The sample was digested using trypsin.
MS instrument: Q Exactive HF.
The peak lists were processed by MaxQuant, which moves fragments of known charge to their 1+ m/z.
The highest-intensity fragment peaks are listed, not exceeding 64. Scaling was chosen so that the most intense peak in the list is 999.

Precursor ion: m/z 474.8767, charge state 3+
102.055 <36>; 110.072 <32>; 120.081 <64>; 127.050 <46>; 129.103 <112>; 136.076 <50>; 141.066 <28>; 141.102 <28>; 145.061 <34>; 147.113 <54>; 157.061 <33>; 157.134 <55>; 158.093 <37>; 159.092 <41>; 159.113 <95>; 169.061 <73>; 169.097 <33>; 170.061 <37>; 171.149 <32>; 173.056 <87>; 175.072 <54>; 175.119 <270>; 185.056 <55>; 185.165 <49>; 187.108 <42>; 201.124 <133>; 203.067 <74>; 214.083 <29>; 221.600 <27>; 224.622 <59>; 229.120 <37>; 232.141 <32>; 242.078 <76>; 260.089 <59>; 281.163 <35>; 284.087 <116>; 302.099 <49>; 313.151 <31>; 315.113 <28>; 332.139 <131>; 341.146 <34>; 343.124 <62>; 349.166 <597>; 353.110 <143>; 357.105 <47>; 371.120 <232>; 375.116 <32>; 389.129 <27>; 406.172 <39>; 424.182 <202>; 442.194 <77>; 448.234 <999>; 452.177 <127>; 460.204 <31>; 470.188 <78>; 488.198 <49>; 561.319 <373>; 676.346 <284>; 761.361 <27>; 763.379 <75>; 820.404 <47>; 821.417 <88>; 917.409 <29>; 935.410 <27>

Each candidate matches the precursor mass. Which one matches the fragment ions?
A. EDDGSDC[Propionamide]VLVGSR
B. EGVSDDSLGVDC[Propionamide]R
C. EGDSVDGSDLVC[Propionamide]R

C = EGDSVDGSDLVC[Propionamide]R. Matched b and y ions per candidate: 1 for A, 5 for B and 12 for C.

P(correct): 90%
Annotation: 175.119 -> y1 | 349.166 -> y2 | 448.234 -> y3 | 224.622 -> y3 2+ | 561.319 -> y4 | 281.163 -> y4 2+ | 676.346 -> y5 | 763.379 -> y6 | 820.404 -> y7 | 302.099 -> b3 | 389.129 -> b4 | 488.198 -> b5 | 158.093 -> y1-NH3 | 332.139 -> y2-NH3 | 917.409 -> y8-H2O | 169.061 -> b2-H2O | 284.087 -> b3-H2O | 371.120 -> b4-H2O | 470.188 -> b5-H2O | 102.055 -> a1 | 460.204 -> a5 | 127.050 -> internal-GS-H2O | 145.061 -> internal-GS | 159.113 -> internal-SV-CO | 169.097 -> internal-SV-H2O | 173.056 -> internal-GD | 175.072 -> internal-DS-CO | 185.056 -> internal-DS-H2O | 187.108 -> internal-SV | 201.124 -> internal-DL-CO | 203.067 -> internal-DS | 229.120 -> internal-DL | 242.078 -> internal-GDS-H2O | 260.089 -> internal-GDS | 375.116 -> internal-DGSD